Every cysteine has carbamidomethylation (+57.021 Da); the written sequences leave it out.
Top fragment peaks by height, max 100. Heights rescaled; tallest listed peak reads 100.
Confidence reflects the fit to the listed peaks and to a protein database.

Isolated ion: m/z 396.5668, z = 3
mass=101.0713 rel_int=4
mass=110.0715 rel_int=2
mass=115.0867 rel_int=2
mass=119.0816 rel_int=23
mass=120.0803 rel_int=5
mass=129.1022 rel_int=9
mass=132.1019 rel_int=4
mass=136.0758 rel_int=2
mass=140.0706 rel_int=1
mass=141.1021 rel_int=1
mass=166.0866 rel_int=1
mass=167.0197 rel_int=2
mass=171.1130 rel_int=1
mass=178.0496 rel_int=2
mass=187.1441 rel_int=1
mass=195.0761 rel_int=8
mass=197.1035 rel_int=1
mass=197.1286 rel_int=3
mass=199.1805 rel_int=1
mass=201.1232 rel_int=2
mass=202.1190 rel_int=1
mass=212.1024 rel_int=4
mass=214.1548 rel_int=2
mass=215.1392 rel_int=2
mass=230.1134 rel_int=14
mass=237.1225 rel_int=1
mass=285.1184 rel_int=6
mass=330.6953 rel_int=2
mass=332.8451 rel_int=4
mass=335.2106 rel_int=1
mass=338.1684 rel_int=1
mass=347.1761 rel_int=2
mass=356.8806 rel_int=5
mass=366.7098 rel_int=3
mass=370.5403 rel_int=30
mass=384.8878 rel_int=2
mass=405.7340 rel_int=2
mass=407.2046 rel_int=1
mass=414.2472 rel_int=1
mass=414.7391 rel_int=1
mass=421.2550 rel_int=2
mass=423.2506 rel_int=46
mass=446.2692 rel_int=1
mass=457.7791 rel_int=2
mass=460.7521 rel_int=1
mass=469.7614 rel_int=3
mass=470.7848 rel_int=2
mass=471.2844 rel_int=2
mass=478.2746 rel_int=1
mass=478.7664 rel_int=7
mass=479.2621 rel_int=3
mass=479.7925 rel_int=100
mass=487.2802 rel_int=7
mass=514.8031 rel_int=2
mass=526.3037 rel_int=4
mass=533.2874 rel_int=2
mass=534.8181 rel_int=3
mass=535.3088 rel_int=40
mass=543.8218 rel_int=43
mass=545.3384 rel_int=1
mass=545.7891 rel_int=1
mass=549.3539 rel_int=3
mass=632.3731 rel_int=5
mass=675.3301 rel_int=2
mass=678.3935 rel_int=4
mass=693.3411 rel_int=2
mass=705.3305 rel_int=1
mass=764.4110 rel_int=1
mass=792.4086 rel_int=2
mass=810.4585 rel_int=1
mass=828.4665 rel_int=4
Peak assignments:
y1+ +L: 132.1019
y4+ +RGT: 446.2692
y5+ +V: 545.3384
y6+ +S: 632.3731
y8++ +GR: 423.2506
y9++ +I: 479.7925
y10++ +Q: 543.8218
b2+ +TQ: 230.1134
b9++: 478.2746
y2-H2O+: 215.1392
y8-NH3+: 828.4665
y8-H2O++: 414.2472
y8-NH3++: 414.7391
y9-H2O++: 470.7848
y9-NH3++: 471.2844
y10-H2O++: 534.8181
y10-NH3++: 535.3088
b2-H2O+: 212.1024
b9-NH3++: 469.7614
a2+: 202.1190
int(IG): 171.1130
Q immonium: 101.0713
Best candidate: TQIGRSVRGTL
Assignment confidence: near certain, 99%
Next best: nothing close
Mods: none
Calculated monoisotopic mass: 1186.6782 Da
Precursor error: +0.3 ppm
Explained intensity: 62%
Bond coverage: 8 of 10
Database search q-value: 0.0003
Organism: Homo sapiens
Measured neutral mass: 1186.679 Da

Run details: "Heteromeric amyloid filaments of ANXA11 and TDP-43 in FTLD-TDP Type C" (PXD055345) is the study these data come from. Sample species: Homo sapiens. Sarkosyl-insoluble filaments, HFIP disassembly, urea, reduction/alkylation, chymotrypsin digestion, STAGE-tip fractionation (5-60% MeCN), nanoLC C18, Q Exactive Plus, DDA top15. Sample details: material: prefrontal cortex, sarkosyl-insoluble filament extract; clinical group: FTLD-TDP type C; extract: sarkosyl-insoluble, chymotrypsin digest; fraction: 3. enzyme=chymotrypsin. The measurements used Q Exactive Plus as the mass spectrometer and HCD for fragmentation.